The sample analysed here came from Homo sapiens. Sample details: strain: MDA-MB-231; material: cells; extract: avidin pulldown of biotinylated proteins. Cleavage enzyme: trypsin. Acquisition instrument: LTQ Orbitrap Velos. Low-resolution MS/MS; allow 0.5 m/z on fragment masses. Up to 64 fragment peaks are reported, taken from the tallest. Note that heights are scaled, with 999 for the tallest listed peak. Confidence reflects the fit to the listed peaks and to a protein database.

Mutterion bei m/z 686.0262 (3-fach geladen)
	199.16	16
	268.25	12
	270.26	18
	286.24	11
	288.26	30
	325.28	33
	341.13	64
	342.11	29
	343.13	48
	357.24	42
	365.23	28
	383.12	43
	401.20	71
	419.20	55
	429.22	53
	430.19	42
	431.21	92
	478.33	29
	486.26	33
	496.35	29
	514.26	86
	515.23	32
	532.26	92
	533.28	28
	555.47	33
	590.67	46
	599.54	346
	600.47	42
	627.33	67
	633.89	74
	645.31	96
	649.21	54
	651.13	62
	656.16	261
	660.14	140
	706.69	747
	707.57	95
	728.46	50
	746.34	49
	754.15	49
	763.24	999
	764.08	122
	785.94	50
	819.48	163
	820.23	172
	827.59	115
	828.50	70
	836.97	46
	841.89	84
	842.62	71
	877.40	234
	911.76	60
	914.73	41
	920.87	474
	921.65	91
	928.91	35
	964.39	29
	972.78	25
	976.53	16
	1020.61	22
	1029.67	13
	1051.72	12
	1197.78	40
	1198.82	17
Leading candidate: (ac)-SSSDLITLPATTPPC(cam)PTKK, medium, 80%
Ions assigned: [(827.59, "y7"), (1029.67, "y9"), (1197.78, "y11"), (599.54, "y11++"), (656.16, "y12++"), (706.69, "y13++"), (763.24, "y14++"), (819.48, "y15++"), (877.40, "y16++"), (920.87, "y17++"), (419.20, "b4"), (532.26, "b5"), (645.31, "b6"), (746.34, "b7"), (401.20, "b4-H2O"), (627.33, "b6-H2O"), (728.46, "b7-H2O"), (514.26, "b10++ or b5-H2O"), (533.28, "b5 isotope"), (828.50, "y7 isotope"), (1198.82, "y11 isotope")]